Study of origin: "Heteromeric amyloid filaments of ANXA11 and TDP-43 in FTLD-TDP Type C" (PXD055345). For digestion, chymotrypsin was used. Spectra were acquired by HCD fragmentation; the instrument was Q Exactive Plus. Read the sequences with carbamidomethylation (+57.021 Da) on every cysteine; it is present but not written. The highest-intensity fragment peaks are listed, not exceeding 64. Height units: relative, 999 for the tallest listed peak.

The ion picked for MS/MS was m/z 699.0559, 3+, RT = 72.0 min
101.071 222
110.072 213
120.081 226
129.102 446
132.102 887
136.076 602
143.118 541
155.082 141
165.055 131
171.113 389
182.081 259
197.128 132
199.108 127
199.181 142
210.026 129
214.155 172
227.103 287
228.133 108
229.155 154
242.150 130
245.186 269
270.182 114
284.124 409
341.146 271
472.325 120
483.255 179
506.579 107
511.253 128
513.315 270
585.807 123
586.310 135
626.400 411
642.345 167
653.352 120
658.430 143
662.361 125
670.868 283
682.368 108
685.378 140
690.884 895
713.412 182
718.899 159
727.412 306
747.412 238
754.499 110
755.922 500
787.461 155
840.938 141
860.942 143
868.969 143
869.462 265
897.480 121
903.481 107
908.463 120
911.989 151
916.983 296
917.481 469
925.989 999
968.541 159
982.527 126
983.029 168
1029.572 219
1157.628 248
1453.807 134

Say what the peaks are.
  101.071 immonium Q
  132.102 y1
  143.118 a2
  155.082 GP internal
  171.113 b2
  199.108 PE-CO internal
  214.155 QI-CO internal
  227.103 PE internal
  228.133 GGI internal
  242.150 QI internal
  245.186 y2
  270.182 b3
  284.124 GPE internal
  341.146 GPEG internal
  513.315 b5
  626.400 b6
  642.345 y7
  662.361 b12-NH3++
  670.868 b12++
  718.899 b13-NH3++
  727.412 b13++
  747.412 b14-NH3++
  754.499 b7
  755.922 b14++
  868.969 b16++
  897.480 b17++
  916.983 b18-H2O++
  917.481 b18-NH3++
  925.989 b18++
  982.527 b19++
  983.029 b19++ M+1
  1453.807 b13

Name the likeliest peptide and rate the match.
AVVSRIKQESNQIGPEGGIL (confidence 99%)

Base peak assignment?
The peak at m/z 925.989 belongs to b18++, i.e. the first 18 residues (AVVSRIKQESNQIGPEGG), charge 2+.